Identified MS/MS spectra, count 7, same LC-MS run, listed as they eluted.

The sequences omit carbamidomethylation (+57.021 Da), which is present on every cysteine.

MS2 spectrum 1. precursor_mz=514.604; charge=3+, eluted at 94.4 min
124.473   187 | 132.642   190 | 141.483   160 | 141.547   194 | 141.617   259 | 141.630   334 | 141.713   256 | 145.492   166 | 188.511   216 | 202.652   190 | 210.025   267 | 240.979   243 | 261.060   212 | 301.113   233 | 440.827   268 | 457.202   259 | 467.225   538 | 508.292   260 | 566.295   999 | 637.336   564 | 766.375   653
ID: SHLEVPLEENVNR[+6.0201] (fairly high, 90%)
Modifications: a heavy SILAC label on R13; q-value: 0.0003; Source protein: Coiled-coil domain-containing protein 124 (CCDC124, Q96CT7); Residues the ladder does not order: S1-E4, P6-L7, N10-R13
Peak labels: y4 at 508.292, y5 at 637.336, y6 at 766.375, b4 at 467.225, b5 at 566.295, internal ENVN at 457.202

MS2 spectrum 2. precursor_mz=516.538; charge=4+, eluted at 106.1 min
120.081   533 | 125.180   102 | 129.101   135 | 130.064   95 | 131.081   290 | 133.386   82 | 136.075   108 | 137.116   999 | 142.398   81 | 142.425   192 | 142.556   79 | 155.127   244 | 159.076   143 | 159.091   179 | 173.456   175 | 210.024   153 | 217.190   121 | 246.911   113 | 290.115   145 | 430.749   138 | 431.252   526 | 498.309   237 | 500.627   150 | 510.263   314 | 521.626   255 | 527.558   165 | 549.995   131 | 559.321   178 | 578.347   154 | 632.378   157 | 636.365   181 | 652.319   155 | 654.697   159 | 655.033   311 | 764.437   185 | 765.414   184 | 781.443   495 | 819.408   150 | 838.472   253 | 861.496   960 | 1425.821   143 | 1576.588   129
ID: TGMVIHQVEAK[+8.0142]PSVYFIK[+8.0142] (fairly high, 90%)
Modifications: a heavy SILAC label on K11 and a heavy SILAC label on K18; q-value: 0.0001; Residues the ladder does not order: V4-I5, H6-K11, S13-V14, Y15-I17
Peak labels: y1 at 155.127, y4 at 578.347, y6 at 764.437, y7 at 861.496, y7^2 at 431.252, y13^2 at 781.443, y17^3 at 654.697, b2 at 159.076, b3 at 290.115, y1-18 at 137.116, a2 at 131.081, F immonium at 120.081, Y immonium at 136.075, y17^3 isotope at 655.033

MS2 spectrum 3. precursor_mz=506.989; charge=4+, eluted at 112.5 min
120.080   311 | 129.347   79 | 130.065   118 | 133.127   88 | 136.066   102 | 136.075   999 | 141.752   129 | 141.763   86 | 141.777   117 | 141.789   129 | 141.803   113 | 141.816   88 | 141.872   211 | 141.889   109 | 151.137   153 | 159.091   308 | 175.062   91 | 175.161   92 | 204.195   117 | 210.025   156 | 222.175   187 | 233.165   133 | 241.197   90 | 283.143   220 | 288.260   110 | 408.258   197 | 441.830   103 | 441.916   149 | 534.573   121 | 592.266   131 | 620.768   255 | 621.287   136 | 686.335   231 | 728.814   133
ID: YFLHDDR[+6.0201]DDGVDYWAK[+4.0251] (high, 99%)
Modifications: a heavy SILAC label on R7 and a SILAC label on K16; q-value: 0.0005; Source protein: Bcl-2-associated transcription factor 1 (BCLAF1, Q9NYF8); Residues the ladder does not order: F2-L3, H4-D9, D12-Y13
Peak labels: y1 at 151.137, y2 at 222.175, y3 at 408.258, y5 at 686.335, y13^3 at 534.573, y15^3 at 621.287, b9^2 at 592.266, b10^2 at 620.768, y1-18 at 133.127, a2 at 283.143, F immonium at 120.080, Y immonium at 136.075, W immonium at 159.091

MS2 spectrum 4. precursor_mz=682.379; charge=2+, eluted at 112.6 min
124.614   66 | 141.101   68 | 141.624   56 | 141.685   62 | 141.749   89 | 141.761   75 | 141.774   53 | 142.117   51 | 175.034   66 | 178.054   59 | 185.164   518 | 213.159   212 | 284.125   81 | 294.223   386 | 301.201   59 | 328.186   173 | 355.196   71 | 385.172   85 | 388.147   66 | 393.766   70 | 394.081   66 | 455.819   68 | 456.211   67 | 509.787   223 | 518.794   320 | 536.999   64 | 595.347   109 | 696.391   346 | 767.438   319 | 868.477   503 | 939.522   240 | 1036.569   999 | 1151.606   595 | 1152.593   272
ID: VIDPATATSVDLR[+6.0201] (high, 99%)
Modifications: a heavy SILAC label on R13; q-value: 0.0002; Source protein: T-complex protein 1 subunit delta (CCT4, P50991); Residues the ladder does not order: V1-I2, S9-D11, L12-R13
Peak labels: y2 at 294.223, y5 at 595.347, y6 at 696.391, y7 at 767.438, y8 at 868.477, y9 at 939.522, y10 at 1036.569, y10^2 at 518.794, y11 at 1151.606, b2 at 213.159, b3 at 328.186, y10-18^2 at 509.787, a2 at 185.164, internal DPA at 284.125, internal DPAT at 385.172

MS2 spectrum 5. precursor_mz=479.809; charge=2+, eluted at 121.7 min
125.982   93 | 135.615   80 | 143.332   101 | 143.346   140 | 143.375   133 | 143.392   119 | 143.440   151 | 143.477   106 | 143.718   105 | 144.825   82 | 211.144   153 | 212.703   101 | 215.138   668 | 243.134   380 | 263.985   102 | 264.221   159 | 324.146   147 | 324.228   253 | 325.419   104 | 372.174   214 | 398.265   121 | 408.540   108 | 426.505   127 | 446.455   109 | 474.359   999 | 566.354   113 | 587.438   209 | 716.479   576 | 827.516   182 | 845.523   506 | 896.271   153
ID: LEEIPLIK[+4.0251] (high, 99%)
Modifications: a SILAC label on K8; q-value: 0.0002; Source protein: Eukaryotic translation initiation factor 3 subunit A (EIF3A, Q14152); Residues the ladder does not order: P5-L6, I7-K8
Peak labels: y2 at 264.221, y4 at 474.359, y5 at 587.438, y6 at 716.479, y7 at 845.523, b2 at 243.134, b3 at 372.174, y7-18 at 827.516, a2 at 215.138, internal IP at 211.144, internal IPL at 324.228

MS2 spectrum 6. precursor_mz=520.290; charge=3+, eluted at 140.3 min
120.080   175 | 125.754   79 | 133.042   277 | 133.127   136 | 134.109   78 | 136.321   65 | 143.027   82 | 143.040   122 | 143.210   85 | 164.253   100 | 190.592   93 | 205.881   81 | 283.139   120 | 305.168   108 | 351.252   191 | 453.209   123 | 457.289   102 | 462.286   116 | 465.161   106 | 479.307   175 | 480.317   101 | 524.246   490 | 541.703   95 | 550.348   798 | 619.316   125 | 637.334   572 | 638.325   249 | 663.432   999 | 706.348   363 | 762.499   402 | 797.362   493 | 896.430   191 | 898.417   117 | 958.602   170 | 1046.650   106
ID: SLHDALCVLAQTVK[+4.0251] (high, 99%)
Modifications: a SILAC label on K14; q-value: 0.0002; Source protein: T-complex protein 1 subunit beta (CCT2, P78371); Residues the ladder does not order: S1-D4, T12-K14
Peak labels: y3 at 351.252, y4 at 479.307, y5 at 550.348, y6 at 663.432, y7 at 762.499, b4 at 453.209, b5 at 524.246, b6 at 637.334, b7 at 797.362, b8 at 896.430, y1-18 at 133.127, y1-17 at 134.109, y4-17 at 462.286, b6-18 at 619.316, C(cam) immonium at 133.042

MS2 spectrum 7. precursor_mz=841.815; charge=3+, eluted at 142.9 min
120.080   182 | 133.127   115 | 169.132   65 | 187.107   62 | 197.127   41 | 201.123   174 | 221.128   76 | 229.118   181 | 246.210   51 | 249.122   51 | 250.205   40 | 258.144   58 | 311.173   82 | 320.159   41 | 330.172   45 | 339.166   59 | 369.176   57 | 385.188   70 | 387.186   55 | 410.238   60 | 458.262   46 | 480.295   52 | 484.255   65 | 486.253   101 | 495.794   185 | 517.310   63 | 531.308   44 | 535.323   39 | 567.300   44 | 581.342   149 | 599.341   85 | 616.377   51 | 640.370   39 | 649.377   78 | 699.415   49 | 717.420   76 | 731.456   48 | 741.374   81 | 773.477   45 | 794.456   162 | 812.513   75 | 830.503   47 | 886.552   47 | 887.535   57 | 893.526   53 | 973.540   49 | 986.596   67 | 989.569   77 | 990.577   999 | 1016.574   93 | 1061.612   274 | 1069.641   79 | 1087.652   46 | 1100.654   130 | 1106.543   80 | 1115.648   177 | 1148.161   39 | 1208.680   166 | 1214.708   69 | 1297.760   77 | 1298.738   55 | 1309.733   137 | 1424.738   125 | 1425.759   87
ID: VETGVLK[+4.0251]PGMVVTFAPVNVTTEVK[+4.0251] (high, 99%)
Modifications: a SILAC label on K7 and a SILAC label on K24; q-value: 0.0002; Residues the ladder does not order: V1-E2, T3-G4, P8-M10, N18-V19, T21-E22, V23-K24
Peak labels: y2 at 250.205, y4 at 480.295, y5 at 581.342, y7 at 794.456, y8 at 893.526, y9 at 990.577, y9^2 at 495.794, y10 at 1061.612, y10^2 at 531.308, y11 at 1208.680, y12 at 1309.733, y22^2 at 1148.161, b2 at 229.118, b4 at 387.186, b5 at 486.253, b6 at 599.341, b7 at 731.456, b10 at 1016.574, b11 at 1115.648, b12 at 1214.708, y1-18 at 133.127, y9-17 at 973.540, b4-18 at 369.176, b13-18 at 1297.760, b13-17 at 1298.738, b13-18^2 at 649.377, a2 at 201.123, a5 at 458.262, a11 at 1087.652, internal PV-28 at 169.132, internal PV at 197.127, internal TF-28 at 221.128, internal LK[+4.0251] at 246.210, internal TF at 249.122, internal TGV at 258.144, internal PVN at 311.173, internal TFA at 320.159, internal PGMV at 385.188, internal PVNV at 410.238, internal PGMVV at 484.255, F immonium at 120.080

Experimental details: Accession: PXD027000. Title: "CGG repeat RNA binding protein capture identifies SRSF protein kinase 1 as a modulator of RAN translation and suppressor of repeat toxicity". The sample analysed here came from Homo sapiens. Sample details: strain: HEK293T; material: cells; extract: FLAG pull-down of PP7-tagged RNA. Enzyme used for proteolysis: trypsin. Acquisition details: instrument Orbitrap Fusion, fragmentation HCD.